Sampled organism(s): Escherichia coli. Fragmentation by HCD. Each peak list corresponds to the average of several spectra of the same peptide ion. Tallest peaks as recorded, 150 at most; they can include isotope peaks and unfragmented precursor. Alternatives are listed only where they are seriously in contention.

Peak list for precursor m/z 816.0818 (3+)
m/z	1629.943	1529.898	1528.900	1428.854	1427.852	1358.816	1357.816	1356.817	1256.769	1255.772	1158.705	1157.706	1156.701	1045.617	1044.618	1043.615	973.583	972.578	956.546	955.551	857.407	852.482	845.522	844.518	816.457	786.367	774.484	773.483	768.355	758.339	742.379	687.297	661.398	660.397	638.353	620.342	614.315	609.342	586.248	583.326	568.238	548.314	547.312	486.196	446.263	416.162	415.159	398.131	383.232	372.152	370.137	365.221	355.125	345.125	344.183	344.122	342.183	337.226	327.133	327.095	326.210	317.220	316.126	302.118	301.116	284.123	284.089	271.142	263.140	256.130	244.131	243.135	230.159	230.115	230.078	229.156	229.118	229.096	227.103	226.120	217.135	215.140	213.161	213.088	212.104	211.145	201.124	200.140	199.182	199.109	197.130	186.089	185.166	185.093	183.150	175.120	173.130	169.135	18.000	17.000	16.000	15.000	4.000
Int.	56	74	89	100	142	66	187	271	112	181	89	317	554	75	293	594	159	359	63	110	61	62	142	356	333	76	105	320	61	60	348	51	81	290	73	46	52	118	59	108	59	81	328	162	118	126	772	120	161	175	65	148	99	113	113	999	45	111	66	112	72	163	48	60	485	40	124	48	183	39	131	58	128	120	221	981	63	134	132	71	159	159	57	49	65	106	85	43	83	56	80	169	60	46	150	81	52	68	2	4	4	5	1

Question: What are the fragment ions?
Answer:
| m/z | ion |
|---|---|
| 317.22 | y3 +GLK |
| 446.26 | y4 +E |
| 547.31 | y5 +T |
| 660.40 | y6 +I |
| 773.48 | y7 +I |
| 844.52 | y8 +A |
| 972.58 | y9 +Q |
| 1043.62 | y10 +A |
| 1156.70 | y11 +L |
| 1255.77 | y12 +V |
| 1356.82 | y13 +T |
| 1427.85 | y14 +A |
| 1528.90 | y15 +T |
| 1629.94 | y16 +T |
| 186.09 | b2 +AN |
| 301.12 | b3 +D |
| 372.15 | b4 +A |
| 955.55 | y9-NH3 |
| 284.09 | b3-NH3 |
| 355.13 | b4-NH3 |
| 271.14 | int. AQA |
| 344.18 | int. ITE |
| 302.12 | b3 M+1 |
| 548.31 | y5 M+1 |
| 661.40 | y6 M+1 |
| 774.48 | y7 M+1 |
| 845.52 | y8 M+1 |
| 956.55 | y9-NH3 M+1 |
| 973.58 | y9 M+1 |
| 1044.62 | y10 M+1 |
| 1045.62 | y10 M+2 |
| 1157.71 | y11 M+1 |
| 1158.71 | y11 M+2 |
| 1256.77 | y12 M+1 |
| 1357.82 | y13 M+1 |
| 1358.82 | y13 M+2 |
| 1428.85 | y14 M+1 |
| 1529.90 | y15 M+1 |

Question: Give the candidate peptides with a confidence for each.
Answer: ANDAAGD[Carboxy]GTTTATVLAQAIITEGLK
Confidence: near certain
Other contenders: -

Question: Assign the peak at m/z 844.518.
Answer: That's y8 at m/z 844.518, in other words the last 8 residues (AIITEGLK), charge 1+.